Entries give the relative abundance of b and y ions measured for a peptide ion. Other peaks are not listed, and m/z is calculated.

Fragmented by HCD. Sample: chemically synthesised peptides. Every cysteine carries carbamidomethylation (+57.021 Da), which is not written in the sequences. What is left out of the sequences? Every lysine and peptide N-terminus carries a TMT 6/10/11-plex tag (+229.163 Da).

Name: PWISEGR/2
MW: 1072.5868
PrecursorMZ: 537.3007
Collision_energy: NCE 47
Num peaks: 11
175.119 49 y1
232.140 100 y2
327.223 3 b1
361.183 8 y3
448.215 21 y4
513.302 64 b2
561.299 15 y5
626.386 24 b3
713.418 12 b4
747.378 12 y6
842.461 3 b5

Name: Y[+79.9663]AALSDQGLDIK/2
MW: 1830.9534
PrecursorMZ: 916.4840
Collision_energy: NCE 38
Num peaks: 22
376.276 68 y1
473.200 44 b1
489.360 100 y2
544.237 31 b2
604.387 21 y3
615.274 47 b3
717.471 6 y4
728.358 32 b4
774.492 18 y5
815.390 8 b5
902.551 21 y6
930.417 43 b6
1017.578 9 y7
1058.476 9 b7
1104.610 19 y8
1115.497 7 b8
1217.694 8 y9
1228.581 4 b9
1288.731 7 y10
1343.608 21 b10
1359.768 8 y11
1456.692 3 b11

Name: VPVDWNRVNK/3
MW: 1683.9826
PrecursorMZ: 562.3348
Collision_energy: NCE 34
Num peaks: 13
329.239 47 b1
373.248 2 y4++
376.276 5 y1
430.269 1 y5++
490.319 11 y2
523.309 100 y6++
525.360 3 b3
548.809 5 b7++
580.822 2 y7++
589.387 7 y3
640.387 28 b4
678.883 46 y9++
826.466 1 b5

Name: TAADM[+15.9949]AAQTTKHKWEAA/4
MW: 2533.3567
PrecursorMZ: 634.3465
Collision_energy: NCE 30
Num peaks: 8
588.319 67 b4
714.922 33 y8++
735.354 33 b5
765.446 67 y9++
806.392 33 b6
829.475 100 y10++
864.994 50 y11++
900.512 17 y12++

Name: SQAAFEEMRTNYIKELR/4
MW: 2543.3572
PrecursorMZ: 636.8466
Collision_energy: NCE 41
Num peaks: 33
175.119 100 y1
288.203 84 y2
317.202 18 b1
417.246 6 y3
445.261 43 b2
516.298 59 b3
518.299 27 y10+++
525.829 3 y6++
561.313 9 y11+++
582.851 6 y7++
587.335 75 b4
633.374 28 y8++
653.350 7 y13+++
677.029 3 y14+++
700.708 6 y15+++
710.047 7 b14+++
734.403 26 b5
743.395 6 y16+++
747.864 15 b11++
753.061 22 b15+++
774.503 5 y4
776.945 8 y10++
829.396 4 b12++
841.466 13 y11++
863.446 25 b6
885.938 5 b13++
905.988 6 y12++
979.522 10 y13++
992.489 17 b7
1015.041 12 y14++
1050.559 18 y15++
1114.588 13 y16++
1265.741 5 y8

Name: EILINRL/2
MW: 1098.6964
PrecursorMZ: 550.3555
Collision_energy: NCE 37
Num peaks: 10
132.102 9 y1
288.203 9 y2
402.246 8 y3
472.297 61 b2
484.808 47 b6++
515.330 20 y4
585.381 100 b3
628.414 30 y5
698.465 50 b4
812.508 27 b5

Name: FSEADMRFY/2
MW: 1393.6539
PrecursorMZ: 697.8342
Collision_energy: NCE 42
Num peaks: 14
182.081 6 y1
329.150 9 y2
377.239 16 b1
464.271 11 b2
485.251 6 y3
533.763 4 b7++
593.313 32 b3
616.291 100 y4
664.350 19 b4
779.377 98 b5
802.355 7 y6
910.418 10 b6
931.398 3 y7
1018.430 8 y8

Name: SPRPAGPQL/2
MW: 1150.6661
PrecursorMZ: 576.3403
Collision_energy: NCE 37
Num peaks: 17
132.102 8 y1
260.160 10 y2
317.202 100 b1
334.208 5 b4++
357.213 55 y3
369.727 17 b5++
398.237 31 b6++
414.235 20 y4
446.764 38 b7++
485.272 2 y5
510.793 80 b8++
570.356 16 b3
582.325 35 y6
738.446 4 b5
795.467 6 b6
835.478 46 y8
1020.579 2 b8

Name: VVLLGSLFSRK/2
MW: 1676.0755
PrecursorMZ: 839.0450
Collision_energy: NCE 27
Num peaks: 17
329.239 100 b1
376.276 93 y1
428.307 69 b2
532.377 9 y2
541.391 75 b3
651.411 17 b10++
654.475 84 b4
711.497 17 b5
766.477 19 y4
911.613 11 b7
966.593 16 y6
1023.615 72 y7
1058.681 12 b8
1136.699 35 y8
1249.783 30 y9
1301.814 19 b10
1348.851 39 y10

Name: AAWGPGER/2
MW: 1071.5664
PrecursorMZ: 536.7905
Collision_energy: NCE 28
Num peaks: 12
175.119 100 y1
301.207 33 b1
304.162 2 y2
372.244 33 b2
458.236 9 y4
515.257 17 y5
558.324 35 b3
615.345 48 b4
701.337 12 y6
769.419 10 b6
772.374 19 y7
898.462 33 b7

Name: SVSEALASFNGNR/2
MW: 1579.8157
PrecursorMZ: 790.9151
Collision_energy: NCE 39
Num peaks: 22
175.119 53 y1
289.162 6 y2
317.202 100 b1
346.183 18 y3
416.271 45 b2
460.226 12 y4
503.303 25 b3
607.295 8 y5
632.345 55 b4
694.327 16 y6
703.382 78 b5
765.364 24 y7
816.466 45 b6
878.448 16 y8
887.504 33 b7
949.485 31 y9
974.536 16 b8
1078.528 10 y10
1165.560 33 y11
1235.647 4 b10
1264.628 16 y12
1406.711 12 b12

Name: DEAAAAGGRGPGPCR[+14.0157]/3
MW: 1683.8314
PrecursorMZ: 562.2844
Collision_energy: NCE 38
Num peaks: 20
189.135 65 y1
300.650 20 y5++
329.160 14 y6++
345.197 42 b1
474.240 35 b2
503.239 18 y4
514.770 36 b9++
543.281 13 b10++
545.277 61 b3
600.292 33 y5
606.307 30 y13++
616.314 100 b4
620.318 25 b12++
657.314 63 y6
670.828 38 y14++
687.351 88 b5
748.859 15 b14++
758.388 45 b6
815.410 15 b7
872.431 16 b8

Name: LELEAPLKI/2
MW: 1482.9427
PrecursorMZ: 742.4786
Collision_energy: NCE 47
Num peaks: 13
343.254 61 b1
472.297 100 b2
489.360 25 y2
585.381 32 b3
602.444 4 y3
699.497 25 y4
714.424 53 b4
770.534 8 y5
785.461 18 b5
882.513 2 b6
899.576 2 y6
995.597 1 b7
1012.660 2 y7

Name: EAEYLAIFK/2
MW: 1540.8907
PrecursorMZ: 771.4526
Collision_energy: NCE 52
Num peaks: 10
359.213 97 b1
376.276 17 y1
430.250 55 b2
523.344 11 y2
559.292 100 b3
636.428 2 y3
707.465 1 y4
722.356 31 b4
835.440 10 b5
906.477 3 b6